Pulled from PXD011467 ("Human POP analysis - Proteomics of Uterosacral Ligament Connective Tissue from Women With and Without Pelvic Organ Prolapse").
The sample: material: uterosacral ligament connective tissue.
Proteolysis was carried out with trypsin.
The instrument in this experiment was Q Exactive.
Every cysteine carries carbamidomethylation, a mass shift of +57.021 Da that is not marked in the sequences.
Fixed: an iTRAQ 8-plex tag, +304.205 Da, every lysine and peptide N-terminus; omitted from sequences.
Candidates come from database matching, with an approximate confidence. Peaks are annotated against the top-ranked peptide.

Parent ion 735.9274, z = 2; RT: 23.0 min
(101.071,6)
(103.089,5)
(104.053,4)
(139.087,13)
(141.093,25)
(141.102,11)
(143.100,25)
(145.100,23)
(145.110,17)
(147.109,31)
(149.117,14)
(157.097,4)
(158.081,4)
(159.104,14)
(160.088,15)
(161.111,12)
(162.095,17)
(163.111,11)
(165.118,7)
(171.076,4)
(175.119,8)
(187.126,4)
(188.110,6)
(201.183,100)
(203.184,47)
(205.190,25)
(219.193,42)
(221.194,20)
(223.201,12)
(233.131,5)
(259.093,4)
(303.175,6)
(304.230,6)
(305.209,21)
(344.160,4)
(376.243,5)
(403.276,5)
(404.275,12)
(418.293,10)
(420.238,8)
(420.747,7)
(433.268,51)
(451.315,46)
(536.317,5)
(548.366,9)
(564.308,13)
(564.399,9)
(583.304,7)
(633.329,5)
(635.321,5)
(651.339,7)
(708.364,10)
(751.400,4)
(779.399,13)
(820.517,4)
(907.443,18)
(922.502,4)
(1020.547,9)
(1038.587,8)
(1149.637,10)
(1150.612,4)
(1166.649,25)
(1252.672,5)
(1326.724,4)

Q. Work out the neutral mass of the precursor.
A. Take the m/z, subtract 1.00728, multiply what remains by 2, and you get 1469.840 Da.

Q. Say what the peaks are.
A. 451.315 = y1; 564.399 = y2; 820.517 = y5; 1038.587 = y7; 433.268 = b1; 564.308 = b2; 651.339 = b3; 708.364 = b4; 779.399 = b5; 907.443 = b6; 1020.547 = b7; 633.329 = b3-H2O; 536.317 = a2; 751.400 = a5; 101.071 = imm. Q; 104.053 = imm. M; 305.209 = whole tag

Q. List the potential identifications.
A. QMSGAQIK
Confidence in the match: 99%
Close rivals: none

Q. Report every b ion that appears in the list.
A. b1, b2, b3, b4, b5, b6 and b7.

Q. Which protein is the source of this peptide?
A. Poly(rC)-binding protein 1 (PCBP1, Q15365), residues 307 to 314 (not unique: other genes encoding it, 2).

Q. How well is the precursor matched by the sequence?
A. Referenced to the computed m/z of 735.9316, the error is -5.6 ppm.

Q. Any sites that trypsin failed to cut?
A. There are none.